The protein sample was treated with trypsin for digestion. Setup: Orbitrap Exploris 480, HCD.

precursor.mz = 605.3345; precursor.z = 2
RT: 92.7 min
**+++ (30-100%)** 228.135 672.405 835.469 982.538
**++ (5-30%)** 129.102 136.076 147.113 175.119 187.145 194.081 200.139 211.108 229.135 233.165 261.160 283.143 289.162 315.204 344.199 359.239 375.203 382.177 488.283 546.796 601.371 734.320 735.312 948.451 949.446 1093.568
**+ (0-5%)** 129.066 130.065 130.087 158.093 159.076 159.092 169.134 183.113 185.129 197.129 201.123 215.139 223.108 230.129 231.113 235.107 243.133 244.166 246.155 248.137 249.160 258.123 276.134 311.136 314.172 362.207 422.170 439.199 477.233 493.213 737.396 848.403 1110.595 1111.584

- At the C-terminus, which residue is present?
  R (arginine).

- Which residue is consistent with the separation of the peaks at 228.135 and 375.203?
  Subtraction gives 147.068, which matches the residue mass of phenylalanine (F) (147.068).

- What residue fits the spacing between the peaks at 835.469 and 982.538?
  The gap amounts to 147.069; the matching residue is phenylalanine (F) at residue mass 147.068.

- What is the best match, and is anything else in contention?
    VQFYAIEIAR (near certain)

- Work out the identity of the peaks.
  - 175.119: y1
- 246.155: y2
- 359.239: y3
- 488.283: y4
- 601.371: y5
- 672.405: y6
- 835.469: y7
- 982.538: y8
- 1110.595: y9
- 228.135: b2
- 375.203: b3
- 158.093: y1-NH3
- 1093.568: y9-NH3
- 546.796: y9-H2O²⁺
- 211.108: b2-NH3
- 200.139: a2
- 185.129: AI internal
- 215.139: IE-CO internal
- 235.107: YA internal
- 243.133: IE internal
- 276.134: QF internal
- 314.172: AIE internal
- 382.177: FYA internal
- 439.199: QFY internal
- 477.233: YAIE internal
- 136.076: Y immonium

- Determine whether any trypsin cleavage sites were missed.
  No site was missed.

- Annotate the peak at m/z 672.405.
  At m/z 672.405 the ion is y6, which denotes the last 6 residues (AIEIAR), charge 1+.

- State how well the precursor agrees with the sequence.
  The mass error is -0.8 ppm, as the calculated m/z is 605.3350.

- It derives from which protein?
  Polysaccharide biosynthesis domain-containing protein (A0A8R2R4C3), residues 122 to 131.